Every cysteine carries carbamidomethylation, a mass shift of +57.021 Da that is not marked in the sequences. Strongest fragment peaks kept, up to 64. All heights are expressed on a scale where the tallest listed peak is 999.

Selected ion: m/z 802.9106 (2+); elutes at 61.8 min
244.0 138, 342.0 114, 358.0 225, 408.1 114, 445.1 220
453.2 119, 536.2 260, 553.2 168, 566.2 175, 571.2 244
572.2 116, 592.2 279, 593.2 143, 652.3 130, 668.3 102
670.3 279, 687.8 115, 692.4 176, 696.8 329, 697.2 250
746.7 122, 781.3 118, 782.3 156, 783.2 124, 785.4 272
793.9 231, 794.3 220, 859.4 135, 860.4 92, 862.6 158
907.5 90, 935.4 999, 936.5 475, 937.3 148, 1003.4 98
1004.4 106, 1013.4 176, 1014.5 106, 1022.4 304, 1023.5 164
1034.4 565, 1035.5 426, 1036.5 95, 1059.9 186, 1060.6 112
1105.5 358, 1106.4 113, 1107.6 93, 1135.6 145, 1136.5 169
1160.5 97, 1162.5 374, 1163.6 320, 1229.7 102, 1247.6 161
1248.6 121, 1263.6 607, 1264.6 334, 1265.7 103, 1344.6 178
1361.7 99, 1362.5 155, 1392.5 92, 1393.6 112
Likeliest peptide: IVETGAVEDVFSNPK (firm)
Modifications: none | Elemental formula: C71H113N17O25 | Monoisotopic mass: 1603.8094 Da | Precursor mass error: -1.7 ppm | Share of listed intensity explained: 64% | Backbone bonds with an ion: 10 of 14 | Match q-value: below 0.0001 | Order taken from the database: I1-V2, E8-V10, P14-K15
What each peak is:
244.0  y2
342.0  b3
358.0  y3
445.1  y4
553.2  b6-H2O
571.2  b6
572.2  b6 iso1
592.2  y5
593.2  y5 iso1
652.3  b7-H2O
670.3  b7
696.8  y13 2+
781.3  b8-H2O
793.9  parent-H2O 2+
935.4  y8
936.5  y8 iso1
1013.4  b10
1014.5  b10 iso1
1034.4  y9
1035.5  y9 iso1
1105.5  y10
1106.4  y10 iso1
1160.5  b11
1162.5  y11
1163.6  y11 iso1
1247.6  b12
1248.6  b12 iso1
1263.6  y12
1264.6  y12 iso1
1344.6  b13-NH3
1361.7  b13
1392.5  y13

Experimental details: The sample was taken from Rhizobium cf. leguminosarum. Conditions of this sample: material: whole cell lysate; treatment: sulfoquinovose. Digested with trypsin. Instrument: LTQ Orbitrap Elite; fragmentation: CID. Low-resolution MS/MS; allow 0.5 m/z on fragment masses.